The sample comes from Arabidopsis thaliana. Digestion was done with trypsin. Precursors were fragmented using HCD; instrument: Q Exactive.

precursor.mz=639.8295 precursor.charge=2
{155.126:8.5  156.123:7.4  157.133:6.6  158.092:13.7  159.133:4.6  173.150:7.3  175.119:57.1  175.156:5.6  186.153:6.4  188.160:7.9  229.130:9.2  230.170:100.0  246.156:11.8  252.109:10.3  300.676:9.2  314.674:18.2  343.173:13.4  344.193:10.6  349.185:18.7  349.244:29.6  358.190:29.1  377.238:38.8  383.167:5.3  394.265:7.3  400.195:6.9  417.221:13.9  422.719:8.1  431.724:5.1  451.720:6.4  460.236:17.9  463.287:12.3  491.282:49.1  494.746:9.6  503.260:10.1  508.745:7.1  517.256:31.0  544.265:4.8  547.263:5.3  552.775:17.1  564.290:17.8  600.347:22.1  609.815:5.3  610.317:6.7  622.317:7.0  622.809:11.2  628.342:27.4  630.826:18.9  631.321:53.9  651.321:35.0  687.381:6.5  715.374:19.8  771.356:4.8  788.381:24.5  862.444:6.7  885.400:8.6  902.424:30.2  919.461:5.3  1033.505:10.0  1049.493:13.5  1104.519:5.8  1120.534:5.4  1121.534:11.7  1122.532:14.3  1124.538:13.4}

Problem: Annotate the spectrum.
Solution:
175.119 y1 +R
246.156 y2 +A
417.221 y4 +GN
564.290 y5 +F
651.321 y6 +S
788.381 y7 +H
902.424 y8 +N
451.720 y8^2+
377.238 b1 +[TMT6plex]-F
491.282 b2 +N
628.342 b3 +H
715.374 b4 +S
358.190 b4^2+
862.444 b5 +F
431.724 b5^2+
919.461 b6 +G
460.236 b6^2+
1033.505 b7 +N
517.256 b7^2+
552.775 b8^2+ +A
158.092 y1-NH3
229.130 y2-NH3
343.173 y3-NH3
400.195 y4-NH3
547.263 y5-NH3
771.356 y7-NH3
885.400 y8-NH3
349.185 b4-H2O^2+
422.719 b5-H2O^2+
508.745 b7-NH3^2+
544.265 b8-NH3^2+
349.244 a1
463.287 a2
600.347 a3
687.381 a4
630.826 precursor-H2O^2+
631.321 precursor-NH3^2+
252.109 int(NH)
230.170 cleaved tag

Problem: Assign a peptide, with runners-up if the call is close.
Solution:
* [TMT6plex]-FNHSFGNAR | very strong, 99%

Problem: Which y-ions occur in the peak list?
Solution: y1, y2, y4, y5, y6, y7 and y8.